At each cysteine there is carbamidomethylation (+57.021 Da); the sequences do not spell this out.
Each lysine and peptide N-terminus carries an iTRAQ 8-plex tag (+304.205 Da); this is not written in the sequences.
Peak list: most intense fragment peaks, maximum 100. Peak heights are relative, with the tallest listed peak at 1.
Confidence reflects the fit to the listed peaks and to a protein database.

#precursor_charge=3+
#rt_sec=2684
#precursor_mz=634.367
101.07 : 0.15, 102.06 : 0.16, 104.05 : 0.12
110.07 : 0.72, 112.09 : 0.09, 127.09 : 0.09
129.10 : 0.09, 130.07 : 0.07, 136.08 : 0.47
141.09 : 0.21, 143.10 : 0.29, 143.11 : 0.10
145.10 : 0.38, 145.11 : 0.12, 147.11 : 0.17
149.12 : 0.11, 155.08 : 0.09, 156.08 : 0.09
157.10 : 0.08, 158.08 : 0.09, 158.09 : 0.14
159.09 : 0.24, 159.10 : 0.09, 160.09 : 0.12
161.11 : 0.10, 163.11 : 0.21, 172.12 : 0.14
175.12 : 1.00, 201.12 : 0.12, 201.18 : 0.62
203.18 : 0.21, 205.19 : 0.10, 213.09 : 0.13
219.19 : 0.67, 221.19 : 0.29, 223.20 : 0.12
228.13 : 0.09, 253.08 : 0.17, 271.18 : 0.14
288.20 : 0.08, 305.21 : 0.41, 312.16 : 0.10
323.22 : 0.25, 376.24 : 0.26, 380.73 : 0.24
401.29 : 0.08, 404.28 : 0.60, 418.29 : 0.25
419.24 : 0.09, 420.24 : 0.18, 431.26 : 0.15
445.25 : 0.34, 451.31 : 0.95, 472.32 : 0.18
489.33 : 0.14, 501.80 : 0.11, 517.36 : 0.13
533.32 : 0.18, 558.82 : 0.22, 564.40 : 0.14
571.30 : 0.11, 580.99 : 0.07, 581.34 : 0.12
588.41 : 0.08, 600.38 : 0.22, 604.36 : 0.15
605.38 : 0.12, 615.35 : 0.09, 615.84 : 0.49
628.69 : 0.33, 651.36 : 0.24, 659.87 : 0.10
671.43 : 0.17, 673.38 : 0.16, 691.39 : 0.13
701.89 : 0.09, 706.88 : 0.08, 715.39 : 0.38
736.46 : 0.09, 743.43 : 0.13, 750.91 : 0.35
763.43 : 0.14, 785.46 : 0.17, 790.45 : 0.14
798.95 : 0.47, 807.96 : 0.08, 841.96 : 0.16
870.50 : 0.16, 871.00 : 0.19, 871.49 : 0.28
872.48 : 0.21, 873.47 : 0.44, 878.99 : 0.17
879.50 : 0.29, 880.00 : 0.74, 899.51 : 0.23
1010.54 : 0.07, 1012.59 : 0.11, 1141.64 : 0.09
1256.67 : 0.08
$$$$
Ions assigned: 101.07 Q immonium; 102.06 E immonium; 112.09 R-NH3 immonium; 158.09 y1-NH3; 175.12 y1; 271.18 y2-NH3; 288.20 y2; 323.22 b3(2+); 380.73 b4(2+); 401.29 y3; 445.25 b5(2+); 472.32 y4; 489.33 b2; 501.80 b6(2+); 558.82 b7(2+); 600.38 y5; 615.84 b8(2+); 628.69 parent-NH3(3+); 651.36 b9(2+); 671.43 y6; 706.88 y12(2+); 715.39 b10(2+); 743.43 b4-NH3; 750.91 b11(2+); 763.43 y13(2+); 785.46 y7; 798.95 b12-NH3(2+); 871.49 b5-H2O; 872.48 b5-NH3; 899.51 y8; 1012.59 y9; 1141.64 y10; 1256.67 y11
Leading candidate: AIRDEINNAQALIR
ID confidence: 0.99
Modified residues: only the fixed ones
Molecular formula: C74[13C]7H141N26[15N]O25
Calculated monoisotopic mass: 1900.0797 Da
Bonds covered: 13 of 13
Source protein: DnaJ-like protein subfamily C member 7 (C7M84_009040, A0A3R7M4D4)
Species: Penaeus vannamei
Precursor neutral mass: 1900.079 Da
Order not shown by the fragments: none

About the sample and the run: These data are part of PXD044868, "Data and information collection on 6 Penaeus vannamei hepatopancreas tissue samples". Sample from Penaeus vannamei. Shrimp (Penaeus vannamei) were injected with dsRNA against interferon regulatory factor (PvIRF) or control EGFP dsRNA, then infected with white spot syndrome virus 12 h later. Hepatopancreas was collected 12 h after infection, pooled into three subgroups per group, and profiled by iTRAQ quantitative proteomics. Experimental condition: material: hepatopancreas; treatment: white spot syndrome virus infection; time: 12 h post infection. The sample was digested using trypsin. Source instrument: Q Exactive HF.